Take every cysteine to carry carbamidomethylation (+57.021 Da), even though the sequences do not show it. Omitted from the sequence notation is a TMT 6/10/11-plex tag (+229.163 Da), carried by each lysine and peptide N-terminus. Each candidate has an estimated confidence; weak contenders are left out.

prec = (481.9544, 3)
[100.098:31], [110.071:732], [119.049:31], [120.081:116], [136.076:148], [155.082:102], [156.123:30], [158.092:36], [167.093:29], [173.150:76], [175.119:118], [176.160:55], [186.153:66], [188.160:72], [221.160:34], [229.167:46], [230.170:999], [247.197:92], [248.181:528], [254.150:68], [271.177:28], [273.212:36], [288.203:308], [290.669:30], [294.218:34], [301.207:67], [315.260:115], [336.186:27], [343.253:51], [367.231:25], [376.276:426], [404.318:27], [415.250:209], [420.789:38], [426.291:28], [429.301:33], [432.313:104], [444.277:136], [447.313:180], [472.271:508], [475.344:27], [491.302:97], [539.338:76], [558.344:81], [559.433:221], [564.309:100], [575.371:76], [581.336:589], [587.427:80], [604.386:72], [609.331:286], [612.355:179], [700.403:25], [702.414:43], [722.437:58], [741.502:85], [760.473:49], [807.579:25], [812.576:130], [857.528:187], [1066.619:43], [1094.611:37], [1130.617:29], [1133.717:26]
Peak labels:
  230.170 intact tag
  110.071 Imm-H
  581.336 a4
  472.271 b3
  376.276 y1
  609.331 b4
  415.250 b2
  447.313 y2
  444.277 a3
  120.081 Imm-F
  558.344 y3-NH3
  575.371 y3
  301.207 b1
  722.437 y4
  273.212 a1
  429.301 y2-H2O
Proposed peptide: ANGHLFQAK [0.99]
Monoisotopic mass: 1442.8400 Da
Precursor error: +1.0 ppm
Share of listed intensity explained: 54%
From protein: Protein kinase C zeta type (PRKCZ, Q05513)
Position in protein: 128-136
Taxon: Homo sapiens
Order not shown by the fragments: none

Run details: Sample from Homo sapiens. Recorded for this sample: material: secretome (cell culture supernatant). For digestion, trypsin was used. What were the spectra measured on? Q Exactive.